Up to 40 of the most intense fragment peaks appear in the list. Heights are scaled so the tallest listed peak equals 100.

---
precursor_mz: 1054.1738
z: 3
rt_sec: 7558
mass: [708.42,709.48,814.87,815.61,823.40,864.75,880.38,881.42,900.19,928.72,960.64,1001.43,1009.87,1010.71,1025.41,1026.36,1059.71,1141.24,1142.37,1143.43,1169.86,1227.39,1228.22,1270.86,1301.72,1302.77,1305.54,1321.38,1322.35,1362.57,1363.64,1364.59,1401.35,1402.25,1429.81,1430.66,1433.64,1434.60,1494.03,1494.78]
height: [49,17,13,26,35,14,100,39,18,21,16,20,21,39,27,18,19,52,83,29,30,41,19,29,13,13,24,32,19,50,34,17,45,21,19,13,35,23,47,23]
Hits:
* ALQDAGIKFEEVQQAVAGYVYGDSTC[Carbamidomethyl]GQR - 0.99
Modified residues: carbamidomethylation on C26
Elemental formula: C136H210N38O47S
Mass error: +2.0 ppm
Share of listed intensity explained: 81%
Bonds covered: 14 of 28
From protein: propanoyl-CoA C-acyltransferase (Dmel\CG17597, Q9VJ44)
Protein positions: 38-66
Species: Drosophila melanogaster
Stretches of unproven order: A1-V12, Q13-A15, G27-Q28
Peak identities: 708.42 is y6, 823.40 is y7, 880.38 is y8, 1142.37 is y10, 1305.54 is y11, 1362.57 is y12, 1433.64 is y13, 1301.72 is b12, 814.87 is b15^2+, 864.75 is b16^2+, 900.19 is b17^2+, 928.72 is b18^2+, 1009.87 is b19^2+, 1059.71 is b20^2+, 1141.24 is b21^2+, 1169.86 is b22^2+, 1227.39 is b23^2+, 1270.86 is b24^2+, 1321.38 is b25^2+, 1401.35 is b26^2+, 1494.03 is b28^2+, 1025.41 is y9-18, 1429.81 is b13 or b27^2+, 709.48 is y6 isotope, 881.42 is y8 isotope, 1026.36 is y9-18 isotope, 1143.43 is y10 isotope, 1363.64 is y12 isotope, 1434.60 is y13 isotope

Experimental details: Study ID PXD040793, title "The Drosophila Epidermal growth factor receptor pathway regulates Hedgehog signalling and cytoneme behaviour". The sample was sourced from Drosophila melanogaster. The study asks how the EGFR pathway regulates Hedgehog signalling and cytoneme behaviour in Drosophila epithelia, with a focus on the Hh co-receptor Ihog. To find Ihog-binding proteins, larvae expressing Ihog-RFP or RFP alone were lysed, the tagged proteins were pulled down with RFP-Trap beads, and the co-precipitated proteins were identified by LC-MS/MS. The sample: material: whole larvae; genotype: act-Gal4, Gal80ts > UAS-Ihog-RFP; treatment: RFP-Trap pull-down of Ihog-RFP; time: 18 h transgene expression; extract: RFP-Trap immunoprecipitate. Digestion: trypsin. Precursors were fragmented using CID; instrument: LTQ Orbitrap Velos. Fragment masses are of low resolution, good to about 0.5 m/z.